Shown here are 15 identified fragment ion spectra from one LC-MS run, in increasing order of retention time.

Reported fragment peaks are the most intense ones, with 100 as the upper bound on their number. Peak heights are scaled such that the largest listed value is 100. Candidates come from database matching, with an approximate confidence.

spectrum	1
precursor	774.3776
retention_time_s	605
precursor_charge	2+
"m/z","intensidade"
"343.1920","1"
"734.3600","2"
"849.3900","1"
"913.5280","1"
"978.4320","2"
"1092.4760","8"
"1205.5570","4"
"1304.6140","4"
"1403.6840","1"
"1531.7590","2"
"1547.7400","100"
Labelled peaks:
734.3600,y7
849.3900,y8
978.4320,y9
1092.4760,y10
1205.5570,y11
1304.6140,y12
1403.6840,y13
343.1920,b4
1547.7400,precursor
Proposed peptide: SGVVINEDGSEGEKK
Chance of being right: 99%

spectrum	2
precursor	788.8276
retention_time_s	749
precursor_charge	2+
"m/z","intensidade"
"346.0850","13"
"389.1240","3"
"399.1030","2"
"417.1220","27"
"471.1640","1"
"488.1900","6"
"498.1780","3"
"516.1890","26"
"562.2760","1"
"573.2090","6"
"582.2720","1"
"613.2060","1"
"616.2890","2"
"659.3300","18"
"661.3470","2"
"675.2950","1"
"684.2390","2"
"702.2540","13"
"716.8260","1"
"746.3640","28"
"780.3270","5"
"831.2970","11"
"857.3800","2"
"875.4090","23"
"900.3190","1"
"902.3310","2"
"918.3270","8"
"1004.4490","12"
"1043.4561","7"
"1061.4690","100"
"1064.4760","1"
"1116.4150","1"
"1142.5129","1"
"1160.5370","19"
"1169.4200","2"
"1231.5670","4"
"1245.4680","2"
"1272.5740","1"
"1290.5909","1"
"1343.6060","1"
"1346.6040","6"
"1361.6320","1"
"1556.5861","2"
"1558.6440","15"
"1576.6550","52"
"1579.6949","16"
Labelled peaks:
562.2760,y5
659.3300,y6
746.3640,y7
875.4090,y8
1004.4490,y9
1061.4690,y10
1160.5370,y11
1231.5670,y12
616.2890,y12²⁺
1346.6040,y13
346.0850,b3
417.1220,b4
516.1890,b5
573.2090,b6
702.2540,b7
831.2970,b8
918.3270,b9
1116.4150,b11
1245.4680,b12
1043.4561,y10-H2O
1142.5129,y11-H2O
498.1780,b5-H2O
684.2390,b7-H2O
900.3190,b9-H2O
1576.6550,precursor
Proposed peptide: DDDAVGEESPTENAK
Chance of being right: 99%

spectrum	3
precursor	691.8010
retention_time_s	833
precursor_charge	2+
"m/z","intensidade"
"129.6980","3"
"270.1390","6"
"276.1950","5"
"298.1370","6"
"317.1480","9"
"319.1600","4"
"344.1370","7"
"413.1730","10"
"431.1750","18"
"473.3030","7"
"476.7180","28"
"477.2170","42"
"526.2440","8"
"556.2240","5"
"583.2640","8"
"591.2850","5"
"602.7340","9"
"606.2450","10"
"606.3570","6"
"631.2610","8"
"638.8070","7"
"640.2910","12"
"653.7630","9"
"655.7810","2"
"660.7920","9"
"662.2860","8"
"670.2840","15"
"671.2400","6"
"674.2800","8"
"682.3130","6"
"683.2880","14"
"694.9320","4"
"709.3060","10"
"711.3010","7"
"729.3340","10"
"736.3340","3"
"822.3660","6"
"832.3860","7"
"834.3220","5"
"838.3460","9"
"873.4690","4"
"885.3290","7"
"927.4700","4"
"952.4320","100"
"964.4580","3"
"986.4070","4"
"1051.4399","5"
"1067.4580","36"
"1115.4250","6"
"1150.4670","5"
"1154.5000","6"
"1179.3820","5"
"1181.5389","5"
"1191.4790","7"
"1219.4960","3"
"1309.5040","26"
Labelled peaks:
526.2440,y4
640.2910,y5
952.4320,y8
476.7180,y8²⁺
1067.4580,y9
431.1750,b4
986.4070,b9
709.3060,y6-H2O
838.3460,y7-NH3
298.1370,b3-H2O
683.2880,precursor-NH3²⁺
Proposed peptide: DSLDPQSNEYSK
Chance of being right: 90%

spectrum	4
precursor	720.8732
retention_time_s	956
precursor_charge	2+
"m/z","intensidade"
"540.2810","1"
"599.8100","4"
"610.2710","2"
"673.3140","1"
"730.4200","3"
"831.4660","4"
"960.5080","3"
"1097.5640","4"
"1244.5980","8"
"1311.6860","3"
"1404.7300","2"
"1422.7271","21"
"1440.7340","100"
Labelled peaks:
730.4200,y7
831.4660,y8
960.5080,y9
1097.5640,y10
599.8100,y11²⁺
1311.6860,y12
540.2810,y10-H2O²⁺
1440.7340,precursor
Proposed peptide: ELTHETGTGNLLR
Chance of being right: 99%

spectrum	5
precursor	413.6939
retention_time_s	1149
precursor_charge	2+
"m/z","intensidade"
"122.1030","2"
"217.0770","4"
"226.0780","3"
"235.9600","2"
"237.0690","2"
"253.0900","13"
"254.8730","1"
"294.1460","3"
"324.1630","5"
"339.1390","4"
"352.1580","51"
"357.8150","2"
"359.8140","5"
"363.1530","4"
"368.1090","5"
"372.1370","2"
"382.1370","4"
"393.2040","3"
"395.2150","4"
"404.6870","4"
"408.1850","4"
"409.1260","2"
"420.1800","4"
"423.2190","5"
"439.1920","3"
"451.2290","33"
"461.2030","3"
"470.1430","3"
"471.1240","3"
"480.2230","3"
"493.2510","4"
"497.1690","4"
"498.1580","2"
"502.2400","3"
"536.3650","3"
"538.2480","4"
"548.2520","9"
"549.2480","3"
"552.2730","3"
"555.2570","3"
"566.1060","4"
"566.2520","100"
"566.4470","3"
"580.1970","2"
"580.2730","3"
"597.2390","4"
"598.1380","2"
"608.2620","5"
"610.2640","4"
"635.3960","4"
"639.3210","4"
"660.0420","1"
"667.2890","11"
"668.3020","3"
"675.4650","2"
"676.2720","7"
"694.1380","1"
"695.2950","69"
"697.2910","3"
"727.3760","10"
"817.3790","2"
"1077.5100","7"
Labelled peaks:
253.0900,b2
352.1580,b3
451.2290,b4
566.2520,b5
695.2950,b6
324.1630,a3
404.6870,precursor-H2O²⁺
Proposed peptide: DHVVDEL
Chance of being right: 95%

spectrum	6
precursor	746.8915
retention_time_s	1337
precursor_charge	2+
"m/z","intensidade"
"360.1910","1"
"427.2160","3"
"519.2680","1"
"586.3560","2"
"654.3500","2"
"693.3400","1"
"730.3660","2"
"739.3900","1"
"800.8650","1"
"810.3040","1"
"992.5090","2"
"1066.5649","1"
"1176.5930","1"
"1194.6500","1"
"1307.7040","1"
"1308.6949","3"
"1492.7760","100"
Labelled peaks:
586.3560,y5
1066.5649,y9
1307.7040,y11
654.3500,y11²⁺
693.3400,b6
1176.5930,y10-H2O
1492.7760,precursor
Proposed peptide: GQLQHEVDLLGQR
Chance of being right: 90%

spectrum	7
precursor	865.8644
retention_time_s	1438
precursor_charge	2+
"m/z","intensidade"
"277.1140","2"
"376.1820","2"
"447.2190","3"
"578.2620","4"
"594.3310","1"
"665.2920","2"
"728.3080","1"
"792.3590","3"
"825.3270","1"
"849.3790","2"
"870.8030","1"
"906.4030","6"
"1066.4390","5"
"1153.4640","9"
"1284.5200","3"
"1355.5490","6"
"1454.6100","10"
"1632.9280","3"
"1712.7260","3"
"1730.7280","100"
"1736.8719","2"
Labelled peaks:
792.3590,y7
849.3790,y8
906.4030,y9
1066.4390,y10
1153.4640,y11
1284.5200,y12
1355.5490,y13
1454.6100,y14
277.1140,b2
376.1820,b3
447.2190,b4
578.2620,b5
665.2920,b6
825.3270,b7
1730.7280,precursor
Proposed peptide: FEVAMSC(+57.02)GGC(+57.02)SGAIER
Chance of being right: 99%

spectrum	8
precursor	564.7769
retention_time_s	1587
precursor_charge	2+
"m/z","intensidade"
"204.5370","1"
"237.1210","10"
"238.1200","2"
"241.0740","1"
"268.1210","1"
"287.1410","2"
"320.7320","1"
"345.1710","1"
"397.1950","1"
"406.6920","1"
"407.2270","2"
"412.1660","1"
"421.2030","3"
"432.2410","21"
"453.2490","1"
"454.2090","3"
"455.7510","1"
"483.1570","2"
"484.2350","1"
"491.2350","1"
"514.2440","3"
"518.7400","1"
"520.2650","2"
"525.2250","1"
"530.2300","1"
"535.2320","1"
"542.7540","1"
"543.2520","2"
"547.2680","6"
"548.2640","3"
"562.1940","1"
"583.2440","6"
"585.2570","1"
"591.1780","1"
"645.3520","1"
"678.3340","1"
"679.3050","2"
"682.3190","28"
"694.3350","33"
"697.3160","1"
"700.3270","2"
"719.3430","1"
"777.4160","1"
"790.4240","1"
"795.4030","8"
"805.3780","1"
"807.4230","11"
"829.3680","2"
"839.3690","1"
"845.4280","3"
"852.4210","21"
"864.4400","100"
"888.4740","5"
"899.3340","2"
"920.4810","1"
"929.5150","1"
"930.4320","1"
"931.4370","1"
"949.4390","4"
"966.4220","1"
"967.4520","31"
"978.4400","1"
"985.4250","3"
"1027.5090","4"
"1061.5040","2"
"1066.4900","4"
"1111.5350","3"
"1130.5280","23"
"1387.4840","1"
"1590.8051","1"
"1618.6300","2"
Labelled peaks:
432.2410,y4
547.2680,y5
694.3350,y6
807.4230,y7
864.4400,y8
1027.5090,y9
697.3160,b6
679.3050,b6-H2O
237.1210,a2
Proposed peptide: TYGLFDPSTK
Chance of being right: 99%
Probable co-eluting peptide: YDGIVEC(+57.02)FK/2 at m/z 565.76, with y3 454.2090, b5 548.2640, y5 682.3190, y6 795.4030, y7 852.4210, y8 967.4520

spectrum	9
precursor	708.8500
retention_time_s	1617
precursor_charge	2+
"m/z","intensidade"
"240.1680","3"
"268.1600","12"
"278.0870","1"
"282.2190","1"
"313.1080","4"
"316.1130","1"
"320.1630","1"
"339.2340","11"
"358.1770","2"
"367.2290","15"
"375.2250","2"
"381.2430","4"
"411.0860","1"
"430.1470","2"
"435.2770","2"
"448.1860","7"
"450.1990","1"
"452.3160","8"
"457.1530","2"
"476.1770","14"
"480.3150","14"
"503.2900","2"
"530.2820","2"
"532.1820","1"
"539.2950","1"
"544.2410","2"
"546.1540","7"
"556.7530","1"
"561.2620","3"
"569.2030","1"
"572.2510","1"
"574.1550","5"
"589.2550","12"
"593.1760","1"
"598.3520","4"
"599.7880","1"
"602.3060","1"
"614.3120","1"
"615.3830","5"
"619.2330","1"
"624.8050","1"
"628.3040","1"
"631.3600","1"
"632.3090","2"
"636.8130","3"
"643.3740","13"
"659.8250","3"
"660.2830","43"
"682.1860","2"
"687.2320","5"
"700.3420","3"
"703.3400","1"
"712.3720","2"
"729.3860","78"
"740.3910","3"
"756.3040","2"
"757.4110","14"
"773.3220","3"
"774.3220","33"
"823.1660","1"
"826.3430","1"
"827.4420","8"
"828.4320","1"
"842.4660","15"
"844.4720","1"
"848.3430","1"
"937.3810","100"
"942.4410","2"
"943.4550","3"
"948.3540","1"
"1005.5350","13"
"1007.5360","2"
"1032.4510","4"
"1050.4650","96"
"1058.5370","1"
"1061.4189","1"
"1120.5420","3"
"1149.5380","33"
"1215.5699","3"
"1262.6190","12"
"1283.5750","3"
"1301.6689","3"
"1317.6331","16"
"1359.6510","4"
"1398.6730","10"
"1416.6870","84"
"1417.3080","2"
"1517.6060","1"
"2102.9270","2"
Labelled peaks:
660.2830,y6
774.3220,y7
937.3810,y8
1050.4650,y9
1149.5380,y10
1262.6190,y11
1359.6510,y12
268.1600,b3
367.2290,b4
480.3150,b5
643.3740,b6
757.4110,b7
756.3040,y7-H2O
1032.4510,y9-H2O
740.3910,b7-NH3
240.1680,a3
339.2340,a4
615.3830,a6
700.3420,precursor-NH3²⁺
1416.6870,precursor
457.1530,PDED internal
Proposed peptide: GPLVIYNPDEDGK
Chance of being right: 99%

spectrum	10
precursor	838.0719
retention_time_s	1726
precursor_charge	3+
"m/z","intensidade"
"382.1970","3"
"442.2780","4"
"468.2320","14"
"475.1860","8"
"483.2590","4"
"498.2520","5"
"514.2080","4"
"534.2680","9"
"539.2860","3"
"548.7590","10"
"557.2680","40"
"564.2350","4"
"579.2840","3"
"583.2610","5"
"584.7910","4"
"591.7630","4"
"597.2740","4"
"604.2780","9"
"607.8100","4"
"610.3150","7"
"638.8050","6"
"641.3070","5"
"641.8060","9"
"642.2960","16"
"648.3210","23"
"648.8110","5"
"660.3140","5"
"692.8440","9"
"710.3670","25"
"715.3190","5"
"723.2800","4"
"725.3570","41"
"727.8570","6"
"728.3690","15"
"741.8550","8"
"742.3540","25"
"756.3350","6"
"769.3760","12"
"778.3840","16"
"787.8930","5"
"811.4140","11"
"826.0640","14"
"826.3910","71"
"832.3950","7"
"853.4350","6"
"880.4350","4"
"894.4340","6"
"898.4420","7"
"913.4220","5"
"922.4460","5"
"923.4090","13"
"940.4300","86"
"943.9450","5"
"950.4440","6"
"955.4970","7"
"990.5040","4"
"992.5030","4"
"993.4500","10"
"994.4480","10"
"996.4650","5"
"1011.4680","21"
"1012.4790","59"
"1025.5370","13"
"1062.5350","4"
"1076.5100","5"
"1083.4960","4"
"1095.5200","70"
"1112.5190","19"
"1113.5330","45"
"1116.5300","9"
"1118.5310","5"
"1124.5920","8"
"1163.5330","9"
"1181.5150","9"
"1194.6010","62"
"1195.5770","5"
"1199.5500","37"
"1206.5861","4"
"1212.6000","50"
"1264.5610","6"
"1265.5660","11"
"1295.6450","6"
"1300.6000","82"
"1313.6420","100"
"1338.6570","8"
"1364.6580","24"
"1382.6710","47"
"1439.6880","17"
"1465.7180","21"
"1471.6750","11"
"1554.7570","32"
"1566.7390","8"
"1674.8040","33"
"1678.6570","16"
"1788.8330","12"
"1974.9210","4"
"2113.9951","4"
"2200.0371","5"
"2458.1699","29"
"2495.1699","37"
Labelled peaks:
539.2860,y5
610.3150,y6
725.3570,y7
826.3910,y8
940.4300,y9
1011.4680,y10
1112.5190,y11
1199.5500,y12
1300.6000,y13
597.2740,b6
710.3670,b7
811.4140,b8
898.4420,b9
1012.4790,b10
1113.5330,b11
1212.6000,b12
1313.6420,b13
923.4090,y9-NH3
993.4500,y10-H2O
994.4480,y10-NH3
1181.5150,y12-H2O
591.7630,y12-NH3²⁺
641.8060,y13-H2O²⁺
642.2960,y13-NH3²⁺
741.8550,y15-H2O²⁺
742.3540,y15-NH3²⁺
579.2840,b6-H2O
880.4350,b9-H2O
1095.5200,b11-H2O
1194.6010,b12-H2O
1195.5770,b12-NH3
1295.6450,b13-H2O
1382.6710,b14-H2O
1554.7570,b16-H2O
2113.9951,b22-H2O
832.3950,precursor-NH3³⁺
Proposed peptide: VPDPSTLTSNTVTSTANTDAASYAK
Chance of being right: 98%

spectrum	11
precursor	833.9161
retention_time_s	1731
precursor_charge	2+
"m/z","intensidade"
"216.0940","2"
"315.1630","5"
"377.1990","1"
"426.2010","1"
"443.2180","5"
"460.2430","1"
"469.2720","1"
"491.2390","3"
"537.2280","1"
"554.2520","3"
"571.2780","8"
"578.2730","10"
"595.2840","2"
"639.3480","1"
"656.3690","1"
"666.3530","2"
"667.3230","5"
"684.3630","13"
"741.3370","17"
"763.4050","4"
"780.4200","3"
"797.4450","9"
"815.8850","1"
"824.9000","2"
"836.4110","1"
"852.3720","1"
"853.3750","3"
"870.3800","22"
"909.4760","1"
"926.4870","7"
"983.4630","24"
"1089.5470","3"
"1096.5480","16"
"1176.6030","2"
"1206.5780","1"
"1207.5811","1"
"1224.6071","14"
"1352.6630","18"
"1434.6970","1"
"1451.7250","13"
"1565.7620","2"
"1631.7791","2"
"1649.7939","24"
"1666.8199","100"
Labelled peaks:
377.1990,y3
491.2390,y4
578.2730,y5
741.3370,y6
870.3800,y7
983.4630,y8
1096.5480,y9
1224.6071,y10
1352.6630,y11
1451.7250,y12
1565.7620,y13
216.0940,b2
315.1630,b3
443.2180,b4
571.2780,b5
684.3630,b6
797.4450,b7
926.4870,b8
1089.5470,b9
852.3720,y7-H2O
1206.5780,y10-H2O
1207.5811,y10-NH3
1434.6970,y12-NH3
426.2010,b4-NH3
554.2520,b5-NH3
666.3530,b6-H2O
667.3230,b6-NH3
780.4200,b7-NH3
909.4760,b8-NH3
656.3690,a6
824.9000,precursor-H2O²⁺
1666.8199,precursor
469.2720,VQQL internal
Proposed peptide: TNVQQLLEYSNETK
Chance of being right: 99%

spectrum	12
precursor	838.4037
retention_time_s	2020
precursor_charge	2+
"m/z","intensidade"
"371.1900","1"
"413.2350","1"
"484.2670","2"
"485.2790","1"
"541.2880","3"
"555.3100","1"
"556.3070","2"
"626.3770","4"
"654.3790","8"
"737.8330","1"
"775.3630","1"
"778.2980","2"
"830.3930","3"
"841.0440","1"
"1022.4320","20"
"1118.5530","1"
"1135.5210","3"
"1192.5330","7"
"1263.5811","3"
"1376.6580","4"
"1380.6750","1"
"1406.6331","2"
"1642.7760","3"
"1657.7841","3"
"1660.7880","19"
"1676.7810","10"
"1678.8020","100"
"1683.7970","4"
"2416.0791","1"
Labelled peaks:
778.2980,y6
1022.4320,y8
1135.5210,y9
1192.5330,y10
1263.5811,y11
1376.6580,y12
413.2350,b4
484.2670,b5
541.2880,b6
654.3790,b7
371.1900,ELAG internal
Proposed peptide: AVELAGLPFDEEEEK
Chance of being right: 90%

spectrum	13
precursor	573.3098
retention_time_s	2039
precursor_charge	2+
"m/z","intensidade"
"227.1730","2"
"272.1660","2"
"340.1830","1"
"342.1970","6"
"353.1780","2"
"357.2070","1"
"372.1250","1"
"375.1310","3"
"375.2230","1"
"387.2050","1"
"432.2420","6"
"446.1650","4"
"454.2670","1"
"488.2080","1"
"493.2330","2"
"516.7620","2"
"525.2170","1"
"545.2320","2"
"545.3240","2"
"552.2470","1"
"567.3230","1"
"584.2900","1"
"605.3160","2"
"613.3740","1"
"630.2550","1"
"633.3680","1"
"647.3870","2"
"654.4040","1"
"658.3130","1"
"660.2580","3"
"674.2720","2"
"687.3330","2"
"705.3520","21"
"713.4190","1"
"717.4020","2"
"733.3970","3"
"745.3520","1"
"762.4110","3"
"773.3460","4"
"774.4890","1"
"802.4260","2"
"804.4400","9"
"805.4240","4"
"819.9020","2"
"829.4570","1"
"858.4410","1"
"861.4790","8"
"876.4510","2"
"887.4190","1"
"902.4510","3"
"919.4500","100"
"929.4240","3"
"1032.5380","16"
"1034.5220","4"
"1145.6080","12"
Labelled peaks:
375.2230,y3
432.2420,y4
545.3240,y5
705.3520,y6
353.1780,y6²⁺
804.4400,y7
919.4500,y8
1032.5380,y9
516.7620,y9²⁺
227.1730,b2
342.1970,b3
357.2070,y3-H2O
687.3330,y6-H2O
1145.6080,precursor
375.1310,DVC(+57.02) internal
446.1650,C(+57.02)LGD internal
Proposed peptide: LLDVC(+57.02)LGDLK
Chance of being right: 99%

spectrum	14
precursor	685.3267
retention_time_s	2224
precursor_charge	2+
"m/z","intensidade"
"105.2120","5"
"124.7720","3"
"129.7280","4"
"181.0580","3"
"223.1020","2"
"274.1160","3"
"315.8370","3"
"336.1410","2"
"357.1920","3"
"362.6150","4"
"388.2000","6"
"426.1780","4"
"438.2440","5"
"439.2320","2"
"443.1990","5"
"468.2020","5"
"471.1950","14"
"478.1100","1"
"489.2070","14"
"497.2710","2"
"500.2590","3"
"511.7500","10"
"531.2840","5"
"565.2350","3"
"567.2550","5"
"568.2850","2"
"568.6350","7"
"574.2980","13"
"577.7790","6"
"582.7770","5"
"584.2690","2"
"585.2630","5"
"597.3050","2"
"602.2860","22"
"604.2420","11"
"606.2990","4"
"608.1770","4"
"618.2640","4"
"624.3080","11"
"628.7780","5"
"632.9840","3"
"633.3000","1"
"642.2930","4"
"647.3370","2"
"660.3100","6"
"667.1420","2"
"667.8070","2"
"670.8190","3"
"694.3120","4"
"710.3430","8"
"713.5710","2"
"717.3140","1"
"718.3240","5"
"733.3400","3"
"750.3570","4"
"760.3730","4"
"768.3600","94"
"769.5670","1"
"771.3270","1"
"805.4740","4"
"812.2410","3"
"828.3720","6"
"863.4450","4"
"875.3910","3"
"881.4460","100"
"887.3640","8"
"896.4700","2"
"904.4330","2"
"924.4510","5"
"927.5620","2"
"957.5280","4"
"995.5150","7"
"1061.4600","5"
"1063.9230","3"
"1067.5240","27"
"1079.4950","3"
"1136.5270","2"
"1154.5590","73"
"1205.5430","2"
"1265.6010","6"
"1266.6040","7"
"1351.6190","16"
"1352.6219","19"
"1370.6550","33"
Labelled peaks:
624.3080,y5
768.3600,y7
881.4460,y8
1067.5240,y9
1154.5590,y10
577.7790,y10²⁺
489.2070,b4
602.2860,b5
1079.4950,b9
1136.5270,b10
606.2990,y5-H2O
694.3120,y6-NH3
750.3570,y7-H2O
863.4450,y8-H2O
1265.6010,y11-NH3
633.3000,y11-NH3²⁺
471.1950,b4-H2O
584.2690,b5-H2O
585.2630,b5-NH3
642.2930,b6-NH3
1061.4600,b9-H2O
1205.5430,b11-H2O
574.2980,a5
274.1160,SW internal
357.1920,WLG internal
1266.6040,y11-NH3 iso1
Proposed peptide: SQSWLGSWFGSK
Chance of being right: 99%

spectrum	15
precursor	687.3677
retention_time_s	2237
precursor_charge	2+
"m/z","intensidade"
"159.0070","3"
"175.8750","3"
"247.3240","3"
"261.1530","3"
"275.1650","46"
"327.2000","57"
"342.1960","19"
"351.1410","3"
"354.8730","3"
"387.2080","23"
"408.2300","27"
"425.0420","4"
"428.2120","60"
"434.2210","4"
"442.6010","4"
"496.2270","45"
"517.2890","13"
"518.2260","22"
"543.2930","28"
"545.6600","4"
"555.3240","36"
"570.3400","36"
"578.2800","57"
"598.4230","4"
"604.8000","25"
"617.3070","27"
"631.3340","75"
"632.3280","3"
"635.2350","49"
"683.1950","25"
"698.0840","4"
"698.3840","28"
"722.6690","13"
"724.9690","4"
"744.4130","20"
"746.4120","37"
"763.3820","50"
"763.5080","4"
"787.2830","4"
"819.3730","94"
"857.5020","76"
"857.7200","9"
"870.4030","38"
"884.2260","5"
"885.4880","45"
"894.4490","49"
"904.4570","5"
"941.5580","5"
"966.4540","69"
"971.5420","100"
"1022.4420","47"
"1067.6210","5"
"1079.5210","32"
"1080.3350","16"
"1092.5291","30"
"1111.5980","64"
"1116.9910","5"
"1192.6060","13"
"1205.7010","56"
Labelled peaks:
631.3340,y5
744.4130,y6
857.5020,y7
971.5420,b9
543.2930,y9-NH3²⁺
Proposed peptide: ASLMNLLDLQQK
Chance of being right: 90%

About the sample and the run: The biological material was derived from Periconia digitata. The sample: strain: Y3 (CNCM I-4278); material: mycelium. Enzyme used for proteolysis: trypsin. The measurements were made on timsTOF Pro.